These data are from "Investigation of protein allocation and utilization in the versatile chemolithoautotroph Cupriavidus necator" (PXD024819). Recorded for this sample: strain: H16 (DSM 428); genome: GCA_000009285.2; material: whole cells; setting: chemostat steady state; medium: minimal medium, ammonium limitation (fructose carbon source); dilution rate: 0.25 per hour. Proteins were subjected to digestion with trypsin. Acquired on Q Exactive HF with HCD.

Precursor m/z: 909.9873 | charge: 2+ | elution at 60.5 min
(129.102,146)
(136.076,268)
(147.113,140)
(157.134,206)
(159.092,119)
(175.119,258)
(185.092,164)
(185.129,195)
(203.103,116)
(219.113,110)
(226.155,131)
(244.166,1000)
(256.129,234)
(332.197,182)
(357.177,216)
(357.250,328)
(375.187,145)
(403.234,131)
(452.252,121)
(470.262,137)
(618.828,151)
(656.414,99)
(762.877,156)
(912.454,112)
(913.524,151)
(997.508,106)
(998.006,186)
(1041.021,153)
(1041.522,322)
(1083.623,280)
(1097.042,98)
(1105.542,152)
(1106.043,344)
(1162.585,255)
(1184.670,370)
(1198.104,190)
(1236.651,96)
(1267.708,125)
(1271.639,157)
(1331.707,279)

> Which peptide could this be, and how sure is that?
TTATLM(+15.99)TGIEQWLLPK
Certainty: 99%

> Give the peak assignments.
129.102 y1-H2O | 147.113 y1 | 159.092 immonium W | 185.092 b2-H2O | 203.103 b2 | 226.155 y2-H2O | 244.166 y2 | 256.129 b3-H2O | 357.177 b4-H2O | 357.250 y3 | 375.187 b4 | 470.262 b5-H2O | 656.414 y5 | 1083.623 y9 | 1184.670 y10 | 1267.708 y11-CH4SO | 1331.707 y11

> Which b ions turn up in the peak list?
b2 and b4.

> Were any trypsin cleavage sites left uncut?
Missed cleavages: none.